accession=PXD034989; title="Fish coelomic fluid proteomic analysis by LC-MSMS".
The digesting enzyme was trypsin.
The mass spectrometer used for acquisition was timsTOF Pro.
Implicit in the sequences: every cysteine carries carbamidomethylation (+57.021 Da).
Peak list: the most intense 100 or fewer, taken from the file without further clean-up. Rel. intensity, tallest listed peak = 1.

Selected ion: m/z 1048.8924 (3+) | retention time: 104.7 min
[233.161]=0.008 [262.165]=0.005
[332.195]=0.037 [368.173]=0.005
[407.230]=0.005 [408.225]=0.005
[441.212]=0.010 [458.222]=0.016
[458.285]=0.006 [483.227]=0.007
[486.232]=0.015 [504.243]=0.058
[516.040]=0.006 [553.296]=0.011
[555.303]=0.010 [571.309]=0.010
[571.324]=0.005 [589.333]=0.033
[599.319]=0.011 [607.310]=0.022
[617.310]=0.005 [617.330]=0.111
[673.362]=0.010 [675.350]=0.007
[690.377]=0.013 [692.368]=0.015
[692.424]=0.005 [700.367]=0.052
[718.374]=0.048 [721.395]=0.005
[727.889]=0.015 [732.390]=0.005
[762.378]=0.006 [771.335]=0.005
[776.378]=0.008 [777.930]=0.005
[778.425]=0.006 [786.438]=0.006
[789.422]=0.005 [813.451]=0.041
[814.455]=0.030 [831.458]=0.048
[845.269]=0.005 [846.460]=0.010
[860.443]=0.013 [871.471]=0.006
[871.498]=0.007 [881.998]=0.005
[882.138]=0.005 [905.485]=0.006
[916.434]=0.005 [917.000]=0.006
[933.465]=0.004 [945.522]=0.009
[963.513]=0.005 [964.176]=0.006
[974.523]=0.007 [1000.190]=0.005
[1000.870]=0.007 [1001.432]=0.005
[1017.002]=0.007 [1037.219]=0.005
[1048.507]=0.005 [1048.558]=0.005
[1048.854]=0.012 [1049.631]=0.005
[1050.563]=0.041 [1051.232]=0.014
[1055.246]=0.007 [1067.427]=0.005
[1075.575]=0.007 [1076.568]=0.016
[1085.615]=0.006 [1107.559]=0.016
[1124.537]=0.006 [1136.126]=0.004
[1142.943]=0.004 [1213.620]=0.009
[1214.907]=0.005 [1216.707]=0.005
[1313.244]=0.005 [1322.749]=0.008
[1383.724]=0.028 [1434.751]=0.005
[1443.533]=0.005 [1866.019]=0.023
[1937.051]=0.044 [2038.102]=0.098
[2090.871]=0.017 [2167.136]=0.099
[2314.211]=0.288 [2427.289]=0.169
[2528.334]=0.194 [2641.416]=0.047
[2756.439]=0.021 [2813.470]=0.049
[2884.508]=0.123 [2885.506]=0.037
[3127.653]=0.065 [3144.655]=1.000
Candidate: FLAGDITIFETAQALVAAVHMVAADLETVK [0.99]
Formula: C143H230N34O43S
Bonds covered: 17 of 29
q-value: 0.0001
Precursor neutral mass: 3143.655 Da
Fragment ions: 3144.655 (prec); 2314.211 (y22); 2528.334 (y24); 2427.289 (y23); 2884.508 (y28); 617.330 (b6); 2167.136 (y21); 2038.102 (y20); 504.243 (b5); 700.367 (b7-18); 2813.470 (y27); 718.374 (b7); 831.458 (b8); 2641.416 (y25); 1937.051 (y19); 813.451 (b8-18); 2885.506 (y28 isotope); 332.195 (b3); 589.333 (a6); 814.455 (b8-18 isotope); 1383.724 (y13); 1866.019 (y18); 607.310 (y11^2); 2756.439 (y26); 1107.559 (b10); 1076.568 (y10); 692.368 (y13^2); 727.889 (y14^2); 486.232 (b5-18); 690.377 (a7); 599.319 (b6-18); 846.460 (y8); 945.522 (y9); 1213.620 (y11); 233.161 (a2); 368.173 (internal-VHM)